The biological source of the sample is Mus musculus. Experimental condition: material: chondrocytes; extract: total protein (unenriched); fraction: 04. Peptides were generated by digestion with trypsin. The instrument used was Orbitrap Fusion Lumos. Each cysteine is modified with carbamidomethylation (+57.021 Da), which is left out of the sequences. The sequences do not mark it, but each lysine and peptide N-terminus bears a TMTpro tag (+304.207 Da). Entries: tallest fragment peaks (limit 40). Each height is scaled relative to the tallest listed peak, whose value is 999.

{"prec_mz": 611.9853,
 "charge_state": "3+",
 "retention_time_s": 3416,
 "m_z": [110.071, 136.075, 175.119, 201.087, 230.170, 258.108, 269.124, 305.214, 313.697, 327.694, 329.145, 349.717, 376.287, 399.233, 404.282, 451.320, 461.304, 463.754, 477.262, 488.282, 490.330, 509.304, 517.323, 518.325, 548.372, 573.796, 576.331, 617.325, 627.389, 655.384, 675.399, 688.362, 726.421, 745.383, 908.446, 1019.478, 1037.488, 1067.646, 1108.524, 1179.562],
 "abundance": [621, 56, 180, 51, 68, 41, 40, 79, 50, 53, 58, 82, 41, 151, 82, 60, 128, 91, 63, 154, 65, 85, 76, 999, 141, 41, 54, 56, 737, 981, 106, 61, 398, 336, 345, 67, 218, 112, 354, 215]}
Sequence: VGGHAAEYGAEALER
Confidence: very strong
Mods: only the fixed ones
Calculated monoisotopic mass: 1832.9342 Da
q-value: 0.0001
From protein: Hemoglobin subunit alpha (HBA, P01966)
Residues: 18-32
Taxon: Bos taurus
Precursor neutral mass: 1832.934 Da
Interpreted peaks: 518.33 (b3); 655.38 (b4); 627.39 (a4); 110.07 (imm(H)); 726.42 (b5); 1108.52 (y10); 908.45 (y8); 745.38 (y7); 1037.49 (y9); 1179.56 (y11); 175.12 (y1); 488.28 (y4); 399.23 (b6(2+)); 461.30 (b2); 463.75 (b7(2+)); 404.28 (b1); 305.21 (cleaved tag); 1019.48 (y9-H2O); 490.33 (a3); 688.36 (y6); 329.15 (internal GAEA); 136.08 (imm(Y)); 617.33 (y5); 201.09 (internal AE); 376.29 (a1); 573.80 (b9(2+)); 258.11 (internal GAE)